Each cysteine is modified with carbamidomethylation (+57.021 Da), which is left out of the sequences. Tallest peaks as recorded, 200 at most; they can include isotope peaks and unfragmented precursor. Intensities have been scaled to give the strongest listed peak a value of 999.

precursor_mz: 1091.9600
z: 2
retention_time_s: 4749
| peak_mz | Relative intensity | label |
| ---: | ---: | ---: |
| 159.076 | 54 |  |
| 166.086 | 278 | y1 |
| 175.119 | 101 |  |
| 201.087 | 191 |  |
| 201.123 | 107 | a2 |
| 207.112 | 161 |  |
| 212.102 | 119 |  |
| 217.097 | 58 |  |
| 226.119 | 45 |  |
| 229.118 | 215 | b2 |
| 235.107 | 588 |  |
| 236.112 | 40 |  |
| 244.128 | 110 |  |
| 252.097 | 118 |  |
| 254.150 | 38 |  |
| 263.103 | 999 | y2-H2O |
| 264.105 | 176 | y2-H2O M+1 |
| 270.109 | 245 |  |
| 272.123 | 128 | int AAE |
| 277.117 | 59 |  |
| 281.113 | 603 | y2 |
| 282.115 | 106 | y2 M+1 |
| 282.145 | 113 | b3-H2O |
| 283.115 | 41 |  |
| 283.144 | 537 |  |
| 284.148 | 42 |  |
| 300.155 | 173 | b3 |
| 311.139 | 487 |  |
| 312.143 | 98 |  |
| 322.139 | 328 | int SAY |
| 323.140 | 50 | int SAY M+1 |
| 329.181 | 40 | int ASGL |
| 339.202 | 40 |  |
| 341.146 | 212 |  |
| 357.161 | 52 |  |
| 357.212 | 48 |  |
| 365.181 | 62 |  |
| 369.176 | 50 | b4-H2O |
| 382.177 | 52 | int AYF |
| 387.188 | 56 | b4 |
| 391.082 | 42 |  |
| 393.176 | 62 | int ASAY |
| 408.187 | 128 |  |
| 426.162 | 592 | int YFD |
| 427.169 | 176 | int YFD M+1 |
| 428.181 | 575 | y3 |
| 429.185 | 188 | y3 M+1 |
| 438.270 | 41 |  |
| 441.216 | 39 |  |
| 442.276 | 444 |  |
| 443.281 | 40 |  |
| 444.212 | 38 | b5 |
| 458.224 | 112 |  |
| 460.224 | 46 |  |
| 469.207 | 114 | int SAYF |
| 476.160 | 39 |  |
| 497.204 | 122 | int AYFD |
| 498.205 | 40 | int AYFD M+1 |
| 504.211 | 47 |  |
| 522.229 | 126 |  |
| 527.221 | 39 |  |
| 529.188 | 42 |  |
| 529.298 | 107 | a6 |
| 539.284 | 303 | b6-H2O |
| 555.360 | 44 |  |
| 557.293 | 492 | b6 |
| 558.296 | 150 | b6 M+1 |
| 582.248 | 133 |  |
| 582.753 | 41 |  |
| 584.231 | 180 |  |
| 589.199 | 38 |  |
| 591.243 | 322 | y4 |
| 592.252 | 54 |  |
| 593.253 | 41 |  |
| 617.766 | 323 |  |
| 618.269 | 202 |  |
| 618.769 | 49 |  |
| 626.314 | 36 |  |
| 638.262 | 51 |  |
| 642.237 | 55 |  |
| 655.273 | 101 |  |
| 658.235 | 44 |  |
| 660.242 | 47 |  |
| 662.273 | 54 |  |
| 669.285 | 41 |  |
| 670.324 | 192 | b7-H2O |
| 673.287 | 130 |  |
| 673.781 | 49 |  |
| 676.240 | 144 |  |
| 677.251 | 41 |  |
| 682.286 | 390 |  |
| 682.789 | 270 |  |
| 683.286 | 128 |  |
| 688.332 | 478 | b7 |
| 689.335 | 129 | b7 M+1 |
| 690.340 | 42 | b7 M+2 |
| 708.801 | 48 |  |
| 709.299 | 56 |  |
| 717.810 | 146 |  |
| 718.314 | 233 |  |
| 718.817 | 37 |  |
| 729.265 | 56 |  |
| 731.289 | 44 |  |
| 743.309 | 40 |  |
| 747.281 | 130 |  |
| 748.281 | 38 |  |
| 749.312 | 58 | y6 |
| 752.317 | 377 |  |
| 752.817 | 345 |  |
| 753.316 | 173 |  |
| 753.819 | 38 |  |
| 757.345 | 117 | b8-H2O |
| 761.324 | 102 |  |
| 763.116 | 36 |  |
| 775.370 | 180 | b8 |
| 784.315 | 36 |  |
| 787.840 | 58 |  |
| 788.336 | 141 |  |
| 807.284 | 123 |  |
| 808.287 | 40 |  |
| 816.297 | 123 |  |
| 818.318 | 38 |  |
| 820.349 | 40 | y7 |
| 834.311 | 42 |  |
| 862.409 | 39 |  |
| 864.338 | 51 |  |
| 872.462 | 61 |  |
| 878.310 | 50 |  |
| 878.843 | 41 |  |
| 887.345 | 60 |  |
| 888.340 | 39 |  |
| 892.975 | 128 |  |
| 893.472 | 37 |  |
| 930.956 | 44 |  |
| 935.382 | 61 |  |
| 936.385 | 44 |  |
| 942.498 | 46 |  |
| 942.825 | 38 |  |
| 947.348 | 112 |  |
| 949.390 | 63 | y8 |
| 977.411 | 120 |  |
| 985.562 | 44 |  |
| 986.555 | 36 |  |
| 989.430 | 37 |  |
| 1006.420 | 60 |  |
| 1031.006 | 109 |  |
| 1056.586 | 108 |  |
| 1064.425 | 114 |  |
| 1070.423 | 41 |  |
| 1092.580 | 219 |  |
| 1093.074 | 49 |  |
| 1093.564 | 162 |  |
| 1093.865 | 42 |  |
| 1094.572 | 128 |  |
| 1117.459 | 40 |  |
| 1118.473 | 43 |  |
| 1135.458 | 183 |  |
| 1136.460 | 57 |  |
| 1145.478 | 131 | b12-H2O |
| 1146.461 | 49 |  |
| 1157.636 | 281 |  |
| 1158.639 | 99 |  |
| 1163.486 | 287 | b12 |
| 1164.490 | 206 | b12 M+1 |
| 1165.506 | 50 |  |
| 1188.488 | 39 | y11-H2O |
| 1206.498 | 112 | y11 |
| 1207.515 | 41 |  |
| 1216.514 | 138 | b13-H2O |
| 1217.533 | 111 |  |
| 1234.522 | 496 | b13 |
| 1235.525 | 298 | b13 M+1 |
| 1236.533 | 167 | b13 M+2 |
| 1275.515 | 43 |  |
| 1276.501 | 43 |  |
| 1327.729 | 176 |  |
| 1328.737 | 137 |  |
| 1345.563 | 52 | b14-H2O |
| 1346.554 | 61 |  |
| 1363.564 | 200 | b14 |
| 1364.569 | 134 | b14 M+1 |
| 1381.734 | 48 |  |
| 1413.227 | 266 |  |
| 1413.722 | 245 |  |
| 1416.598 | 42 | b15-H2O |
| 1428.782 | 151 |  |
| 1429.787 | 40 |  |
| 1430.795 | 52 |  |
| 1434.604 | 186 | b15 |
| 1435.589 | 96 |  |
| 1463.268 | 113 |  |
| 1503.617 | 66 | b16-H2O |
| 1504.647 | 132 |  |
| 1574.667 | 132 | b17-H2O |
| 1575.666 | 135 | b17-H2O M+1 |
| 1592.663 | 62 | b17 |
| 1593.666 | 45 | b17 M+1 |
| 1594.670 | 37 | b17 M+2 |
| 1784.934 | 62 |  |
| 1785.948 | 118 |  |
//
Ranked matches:
* EVASGLMSSDDAAEASAYFDF (prob. 99%)
Molecular formula: C94H135N21O37S; Calculated monoisotopic mass: 2181.9048 Da; Mass error: +0.3 ppm; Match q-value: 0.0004; Neutral mass: 2181.905 Da; Order not shown by the fragments: E1-V2, S9-D10, D11-A12, S16-A17

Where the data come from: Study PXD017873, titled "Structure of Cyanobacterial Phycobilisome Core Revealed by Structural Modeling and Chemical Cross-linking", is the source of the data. The sample derives from Synechocystis sp. PCC 6803 substr. GT-S. Conditions of this sample: treatment: BS3 chemical cross-linking. Proteins were cut into peptides with trypsin. Analysis was carried out on Q Exactive HF.